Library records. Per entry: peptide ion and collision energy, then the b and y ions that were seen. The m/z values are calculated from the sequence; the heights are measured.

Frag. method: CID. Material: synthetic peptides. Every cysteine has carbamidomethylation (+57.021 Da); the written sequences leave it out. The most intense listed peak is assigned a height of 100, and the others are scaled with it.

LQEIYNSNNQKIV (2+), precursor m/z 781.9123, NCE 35
242.150	4	b(2)
358.208	1	y(6)++
371.193	10	b(3)
484.277	9	b(4)
487.324	5	y(4)
596.820	3	y(10)++
601.367	18	y(5)
647.340	8	b(5)
661.341	2	y(11)++
666.831	65	b(11)++
715.410	100	y(6)
723.373	3	b(12)++
725.370	5	y(12)++
761.383	9	b(6)
802.442	7	y(7)
848.415	9	b(7)
916.485	11	y(8)
962.458	2	b(8)
1076.501	2	b(9)
1079.548	13	y(9)
1192.632	5	y(10)
1204.559	1	b(10)
1321.675	5	y(11)
1332.654	16	b(11)

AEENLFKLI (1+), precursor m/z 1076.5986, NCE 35
373.281	4	y(3)
444.173	2	b(4)
520.349	6	y(4)
557.257	12	b(5)
633.433	3	y(5)
704.325	17	b(6)
747.476	3	y(6)
832.420	8	b(7)
876.519	6	y(7)
945.504	100	b(8)

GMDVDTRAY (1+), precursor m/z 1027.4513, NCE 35
409.219	2	y(3)
510.267	100	y(4)
625.294	2	y(5)
724.362	41	y(6)
775.340	14	b(7)
839.389	4	y(7)
846.377	7	b(8)

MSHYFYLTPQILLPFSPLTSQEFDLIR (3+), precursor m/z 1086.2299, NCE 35
332.195	2	y(5)++
401.287	4	y(3)
519.202	2	b(4)
522.236	1	b(8)++
554.785	2	y(9)++
570.763	1	b(9)++
634.792	6	b(10)++
659.854	8	y(11)++
663.382	4	y(5)
666.270	10	b(5)
691.334	14	b(11)++
703.370	2	y(12)++
747.876	36	b(12)++
792.425	3	y(6)
804.418	29	b(13)++
825.430	85	y(14)++
829.334	4	b(6)
852.945	3	b(14)++
881.972	18	y(15)++
920.484	4	y(7)
926.479	2	b(15)++
938.514	6	y(16)++
942.418	14	b(7)
969.995	19	b(16)++
995.056	5	y(17)++
1007.516	13	y(8)
1018.521	4	b(17)++
1043.465	27	b(8)
1059.086	4	y(18)++
1075.063	7	b(18)++
1107.612	17	y(19)++
1108.563	12	y(9)
1125.587	5	b(19)++
1140.518	1	b(9)
1158.136	3	y(20)++
1169.103	3	b(20)++
1221.647	2	y(10)
1233.132	4	b(21)++
1268.577	3	b(10)
1296.210	2	y(22)++
1297.654	5	b(22)++
1318.700	45	y(11)
1369.744	4	y(23)++
1371.188	4	b(23)++
1381.661	10	b(11)
1405.732	13	y(12)
1428.701	6	b(24)++
1485.243	3	b(25)++
1494.745	12	b(12)
1541.785	10	b(26)++
1552.801	5	y(13)
1607.829	36	b(13)
1649.853	100	y(14)
1762.937	8	y(15)
1876.021	2	y(16)

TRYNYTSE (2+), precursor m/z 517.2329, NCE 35
148.060	7	y(1)
235.092	48	y(2)
258.156	5	b(2)
336.140	22	y(3)
400.190	6	b(6)++
421.219	2	b(3)
443.706	41	b(7)++
499.203	100	y(4)
535.262	10	b(4)
698.326	37	b(5)
776.310	10	y(6)
799.373	87	b(6)
886.405	46	b(7)

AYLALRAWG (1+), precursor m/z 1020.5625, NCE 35
348.192	22	b(3)
419.229	20	b(4)
489.257	9	y(4)
532.313	14	b(5)
602.341	7	y(5)
673.378	12	y(6)
688.414	100	b(6)
759.451	37	b(7)
786.462	12	y(7)
945.531	73	b(8)
949.525	5	y(8)

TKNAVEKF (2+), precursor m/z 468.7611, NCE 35
166.086	26	y(1)
230.150	26	b(2)
257.653	11	b(5)++
294.181	32	y(2)
344.193	16	b(3)
386.222	37	b(7)++
415.230	11	b(4)
418.237	11	y(7)++
423.224	32	y(3)
514.298	37	b(5)
522.292	16	y(4)
593.329	21	y(5)
643.341	74	b(6)
707.372	100	y(6)
771.436	47	b(7)

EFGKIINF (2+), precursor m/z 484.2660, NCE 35
166.086	35	y(1)
277.118	4	b(2)
280.129	100	y(2)
346.211	1	y(6)++
393.213	27	y(3)
401.727	6	b(7)++
462.235	4	b(4)
506.297	49	y(4)
634.392	4	y(5)
688.403	6	b(6)
691.414	18	y(6)
802.446	6	b(7)

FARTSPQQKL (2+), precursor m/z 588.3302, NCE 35
219.113	1	b(2)
260.197	17	y(2)
330.677	3	b(6)++
375.214	8	b(3)
388.255	3	y(3)
394.706	12	b(7)++
458.735	12	b(8)++
476.262	6	b(4)
479.277	4	y(8)++
514.796	12	y(9)++
516.314	2	y(4)
522.783	26	b(9)++
563.294	49	b(5)
613.367	13	y(5)
660.346	2	b(6)
700.399	2	y(6)
788.405	71	b(7)
801.446	6	y(7)
916.464	100	b(8)
957.548	2	y(8)
1044.558	4	b(9)

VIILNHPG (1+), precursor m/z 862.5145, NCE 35
310.151	3	y(3)
326.244	2	b(3)
424.194	2	y(4)
537.278	5	y(5)
553.371	5	b(5)
650.362	8	y(6)
690.430	100	b(6)
787.482	6	b(7)

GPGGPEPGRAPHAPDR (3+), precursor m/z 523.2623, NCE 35
155.081	1	b(2)
175.119	6	y(1)
212.103	3	b(3)
269.124	10	b(4)
346.677	3	y(6)++
366.177	1	b(5)
387.199	5	y(3)
438.720	3	b(10)++
458.236	6	y(4)
460.246	1	y(8)++
487.246	5	b(11)++
488.757	3	y(9)++
495.220	7	b(6)
537.284	58	y(10)++
555.776	7	b(12)++
591.294	12	b(13)++
592.273	3	b(7)
595.295	2	y(5)
601.805	6	y(11)++
650.331	100	y(12)++
678.842	27	y(13)++
692.347	3	y(6)
697.334	27	b(15)++
707.353	78	y(14)++
876.432	2	b(10)

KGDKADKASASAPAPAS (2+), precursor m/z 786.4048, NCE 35
274.140	36	y(3)
301.151	6	b(3)
345.177	2	y(4)
429.246	4	b(4)
442.230	40	y(5)
513.267	9	y(6)
530.275	3	b(11)++
565.794	13	b(12)++
600.299	4	y(7)
614.320	4	b(13)++
615.310	30	b(6)
636.333	13	y(14)++
649.839	66	b(14)++
671.336	6	y(8)
693.847	1	y(15)++
698.365	14	b(15)++
722.357	21	y(16)++
733.884	92	b(16)++
743.405	20	b(7)
758.368	8	y(9)
814.442	5	b(8)
829.405	5	y(10)
901.474	13	b(9)
957.500	22	y(11)
972.511	20	b(10)
1059.543	21	b(11)
1072.527	9	y(12)
1130.580	100	b(12)
1143.564	5	y(13)
1227.633	7	b(13)
1271.659	11	y(14)
1298.670	72	b(14)

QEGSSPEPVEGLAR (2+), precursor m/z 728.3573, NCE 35
246.156	6	y(2)
258.108	4	b(2)
315.130	4	b(3)
371.216	2	y(7)++
402.162	4	b(4)
416.262	15	y(4)
435.738	26	y(8)++
484.264	17	y(9)++
489.194	15	b(5)
527.780	26	y(10)++
545.304	19	y(5)
571.296	4	y(11)++
586.247	6	b(6)
599.807	15	y(12)++
644.373	6	y(6)
664.328	20	y(13)++
715.289	7	b(7)
741.425	69	y(7)
870.468	7	y(8)
911.411	4	b(9)
967.521	100	y(9)
1040.453	6	b(10)
1054.553	17	y(10)
1141.585	7	y(11)
1198.606	17	y(12)
1281.596	6	b(13)